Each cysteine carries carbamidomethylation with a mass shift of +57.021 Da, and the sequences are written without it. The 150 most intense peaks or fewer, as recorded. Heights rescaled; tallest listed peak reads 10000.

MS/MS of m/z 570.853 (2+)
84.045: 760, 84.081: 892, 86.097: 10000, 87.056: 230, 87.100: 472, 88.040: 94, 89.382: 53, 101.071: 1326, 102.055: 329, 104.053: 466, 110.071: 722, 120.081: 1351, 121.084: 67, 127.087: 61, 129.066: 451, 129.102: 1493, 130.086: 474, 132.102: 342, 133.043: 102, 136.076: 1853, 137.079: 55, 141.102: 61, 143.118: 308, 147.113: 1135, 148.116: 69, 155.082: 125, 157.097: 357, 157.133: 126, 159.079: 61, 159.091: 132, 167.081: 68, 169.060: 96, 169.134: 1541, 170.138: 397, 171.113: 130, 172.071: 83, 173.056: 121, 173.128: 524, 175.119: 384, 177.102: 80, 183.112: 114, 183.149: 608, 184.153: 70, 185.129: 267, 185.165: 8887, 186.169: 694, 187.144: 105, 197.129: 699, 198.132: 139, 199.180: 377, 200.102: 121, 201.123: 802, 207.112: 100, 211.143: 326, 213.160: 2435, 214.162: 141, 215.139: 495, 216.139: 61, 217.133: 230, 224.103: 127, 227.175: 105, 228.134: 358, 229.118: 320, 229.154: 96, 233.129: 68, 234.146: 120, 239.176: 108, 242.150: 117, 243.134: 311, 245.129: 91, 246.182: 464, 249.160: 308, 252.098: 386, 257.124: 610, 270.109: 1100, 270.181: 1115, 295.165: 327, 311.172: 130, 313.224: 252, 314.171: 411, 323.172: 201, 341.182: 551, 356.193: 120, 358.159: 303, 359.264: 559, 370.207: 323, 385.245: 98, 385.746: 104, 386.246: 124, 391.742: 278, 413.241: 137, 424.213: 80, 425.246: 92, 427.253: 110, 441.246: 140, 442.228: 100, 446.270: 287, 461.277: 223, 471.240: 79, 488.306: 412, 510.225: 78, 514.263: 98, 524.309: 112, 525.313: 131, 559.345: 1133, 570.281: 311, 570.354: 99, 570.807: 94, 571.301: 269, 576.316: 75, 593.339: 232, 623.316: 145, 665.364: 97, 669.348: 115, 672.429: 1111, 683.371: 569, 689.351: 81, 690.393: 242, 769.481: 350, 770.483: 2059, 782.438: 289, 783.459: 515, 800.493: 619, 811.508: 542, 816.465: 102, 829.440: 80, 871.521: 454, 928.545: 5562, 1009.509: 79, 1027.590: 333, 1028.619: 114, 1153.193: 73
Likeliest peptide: LVGAQIAELVK
Confidence in the match: very strong, 99%
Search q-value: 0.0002
What each peak is: 84.045 (imm E-H2O), 84.081 (imm K-NH3), 86.097 (imm L/I), 87.100 (imm L/I M+1), 101.071 (imm Q), 102.055 (imm E), 129.066 (internal GA), 129.102 (y1-H2O), 130.086 (y1-NH3), 147.113 (y1), 148.116 (y1 M+1), 157.097 (internal VG), 157.133 (internal IA-CO), 185.129 (internal IA), 185.165 (a2), 186.169 (a2 M+1), 200.102 (internal AQ), 213.160 (b2), 214.162 (b2 M+1), 215.139 (internal EL-CO), 216.139 (internal EL-CO M+1), 228.134 (internal VGA), 229.154 (y2-NH3), 242.150 (internal QI), 243.134 (internal EL), 246.182 (y2), 257.124 (internal GAQ), 270.181 (b3), 314.171 (internal IAE), 356.193 (internal VGAQ), 359.264 (y3), 370.207 (internal GAQI), 391.742 (y7-H2O++), 413.241 (internal AELV), 427.253 (internal IAEL), 442.228 (internal QIAE), 488.306 (y4), 559.345 (y5), 672.429 (y6), 782.438 (b8), 783.459 (y7-NH3), 800.493 (y7), 871.521 (y8), 928.545 (y9)

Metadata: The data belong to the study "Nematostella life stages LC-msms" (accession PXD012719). The specimen is from Nematostella vectensis. The digestion used trypsin. Source instrument: Q Exactive. The software merged each recognised isotope cluster into one peak at charge 1.